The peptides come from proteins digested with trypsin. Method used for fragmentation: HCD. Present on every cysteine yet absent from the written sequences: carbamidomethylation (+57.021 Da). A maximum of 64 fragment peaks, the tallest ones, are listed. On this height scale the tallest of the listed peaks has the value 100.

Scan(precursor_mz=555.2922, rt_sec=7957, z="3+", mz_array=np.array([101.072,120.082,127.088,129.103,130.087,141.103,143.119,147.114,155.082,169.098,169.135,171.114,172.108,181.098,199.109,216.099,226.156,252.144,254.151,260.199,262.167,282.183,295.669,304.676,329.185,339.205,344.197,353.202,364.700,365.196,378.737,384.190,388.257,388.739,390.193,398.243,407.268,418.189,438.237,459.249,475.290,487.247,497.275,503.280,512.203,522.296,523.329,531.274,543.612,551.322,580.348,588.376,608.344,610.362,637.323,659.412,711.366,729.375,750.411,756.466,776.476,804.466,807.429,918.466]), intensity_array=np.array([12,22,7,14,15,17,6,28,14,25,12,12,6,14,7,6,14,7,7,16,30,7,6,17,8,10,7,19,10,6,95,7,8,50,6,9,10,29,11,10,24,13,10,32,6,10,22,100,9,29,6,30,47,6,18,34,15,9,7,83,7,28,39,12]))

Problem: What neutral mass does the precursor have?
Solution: 1662.855 Da = 3 × (m/z − 1.00728).

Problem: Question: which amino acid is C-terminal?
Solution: Lysine (K)

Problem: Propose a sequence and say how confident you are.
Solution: RCTLPTQGIDDFLK
Match confidence: firm, 99%

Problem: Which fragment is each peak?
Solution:
- 531.274: b4
- 807.429: y7
- 503.280: a4
- 418.189: b3
- 147.114: y1
- 120.082: F immonium
- 637.323: y5
- 260.199: y2
- 711.366: b6-H2O
- 130.087: y1-NH3
- 129.103: y1-H2O
- 101.072: Q immonium
- 918.466: y8-NH3
- 407.268: y3
- 497.275: int PTQGI
- 522.296: y4
- 729.375: b6
- 750.411: y6
- 384.190: int PTQG
- 390.193: a3